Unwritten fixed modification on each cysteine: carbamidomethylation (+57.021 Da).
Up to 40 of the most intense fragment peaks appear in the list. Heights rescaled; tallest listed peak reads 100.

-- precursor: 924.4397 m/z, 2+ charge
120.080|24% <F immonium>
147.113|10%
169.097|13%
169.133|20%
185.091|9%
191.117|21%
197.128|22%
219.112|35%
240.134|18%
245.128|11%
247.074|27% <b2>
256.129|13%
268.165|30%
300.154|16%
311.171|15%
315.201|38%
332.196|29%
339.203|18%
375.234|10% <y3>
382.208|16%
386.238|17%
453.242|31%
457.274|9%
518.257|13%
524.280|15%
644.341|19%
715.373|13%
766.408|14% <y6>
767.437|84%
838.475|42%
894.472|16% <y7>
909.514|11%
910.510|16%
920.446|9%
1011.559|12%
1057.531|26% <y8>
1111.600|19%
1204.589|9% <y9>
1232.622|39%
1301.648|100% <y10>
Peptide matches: {"MDVSNPFYQLYDTVR": "99%"}
Mods: none | Molecular formula: C83H122N20O26S | Matched intensity: 25% | Backbone bonds with an ion: 7 of 14 | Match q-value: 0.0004 | Source protein: Protein polybromo-1 (PBRM1, Q86U86) | Residues: 380-394 | Species: Homo sapiens | Precursor neutral mass: 1846.865 Da | Specificity: one end was not made by the enzyme | Residues whose order the peaks leave open: M1-D2, V3-N5, L10-D12, T13-R15

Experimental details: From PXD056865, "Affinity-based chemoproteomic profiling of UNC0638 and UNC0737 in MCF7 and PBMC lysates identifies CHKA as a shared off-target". Species: Homo sapiens. The sample: strain: peripheral blood mononuclear cells; material: whole cell lysate; extract: affinity pull-down on immobilised UNC0965 (biotinylated UNC0638). The peptides come from proteins digested with trypsin. The instrument was Q Exactive. Multiply charged fragments may be listed at their singly charged m/z, since the data were charge-deconvoluted.